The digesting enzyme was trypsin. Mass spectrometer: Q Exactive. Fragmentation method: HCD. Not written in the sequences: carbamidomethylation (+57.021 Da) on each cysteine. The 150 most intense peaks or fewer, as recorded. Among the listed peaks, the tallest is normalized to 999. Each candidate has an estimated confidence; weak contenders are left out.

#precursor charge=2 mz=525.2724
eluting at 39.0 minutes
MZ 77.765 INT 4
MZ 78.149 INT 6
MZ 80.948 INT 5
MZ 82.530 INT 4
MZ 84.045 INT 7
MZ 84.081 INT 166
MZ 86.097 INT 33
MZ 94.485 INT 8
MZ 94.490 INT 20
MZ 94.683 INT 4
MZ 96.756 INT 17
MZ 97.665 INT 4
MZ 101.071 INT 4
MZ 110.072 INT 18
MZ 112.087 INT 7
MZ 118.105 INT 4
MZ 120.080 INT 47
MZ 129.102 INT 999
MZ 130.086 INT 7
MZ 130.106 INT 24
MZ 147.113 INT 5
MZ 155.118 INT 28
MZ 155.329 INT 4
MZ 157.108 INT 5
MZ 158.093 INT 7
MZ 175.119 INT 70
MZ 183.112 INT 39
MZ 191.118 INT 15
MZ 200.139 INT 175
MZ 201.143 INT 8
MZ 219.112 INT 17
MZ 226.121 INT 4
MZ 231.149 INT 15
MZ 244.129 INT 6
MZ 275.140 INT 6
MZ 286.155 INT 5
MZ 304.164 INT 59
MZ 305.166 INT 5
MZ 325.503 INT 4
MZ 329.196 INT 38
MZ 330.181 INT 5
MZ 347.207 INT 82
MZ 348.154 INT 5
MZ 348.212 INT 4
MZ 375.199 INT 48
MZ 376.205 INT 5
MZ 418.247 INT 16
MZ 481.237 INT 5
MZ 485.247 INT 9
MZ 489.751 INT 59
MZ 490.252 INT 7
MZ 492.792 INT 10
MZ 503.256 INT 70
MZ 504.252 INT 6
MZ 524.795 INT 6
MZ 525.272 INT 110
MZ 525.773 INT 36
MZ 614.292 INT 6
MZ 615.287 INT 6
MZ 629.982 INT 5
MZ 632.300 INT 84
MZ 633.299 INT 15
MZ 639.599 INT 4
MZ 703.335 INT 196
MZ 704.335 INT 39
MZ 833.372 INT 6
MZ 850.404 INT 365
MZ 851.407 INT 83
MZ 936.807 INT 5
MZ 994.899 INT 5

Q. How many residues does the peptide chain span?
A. 9 amino acid residues.

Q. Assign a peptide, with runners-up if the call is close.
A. AKFAEQAER
Confidence in the match: confident

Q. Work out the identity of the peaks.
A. imm(E-H2O) 84.045, imm(K-NH3) 84.081, imm(Q) 101.071, imm(R-NH3) 112.087, imm(F) 120.080, y1-H2O 157.108, y1-NH3 158.093, y1 175.119, b2-NH3 183.112, int FA-CO 191.118, b2 200.139, b2 M+1 201.143, int FA 219.112, y2 304.164, y2 M+1 305.166, b3-H2O 329.196, b3-NH3 330.181, b3 347.207, int FAE 348.154, b3 M+1 348.212, y3 375.199, y3 M+1 376.205, b4 418.247, y8-NH3++ 481.237, y4-H2O 485.247, y8++ 489.751, y8++ M+1 490.252, y4 503.256, p++ 525.272, p++ M+1 525.773, y5-H2O 614.292, y5 632.300, y5 M+1 633.299, y6 703.335, y6 M+1 704.335, y7-NH3 833.372, y7 850.404, y7 M+1 851.407

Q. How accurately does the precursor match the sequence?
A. That is an error of +0.1 ppm, since the calculated m/z is 525.2724.

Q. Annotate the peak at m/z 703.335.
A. m/z 703.335 corresponds to y6, i.e. the last 6 residues (AEQAER), charge 1+.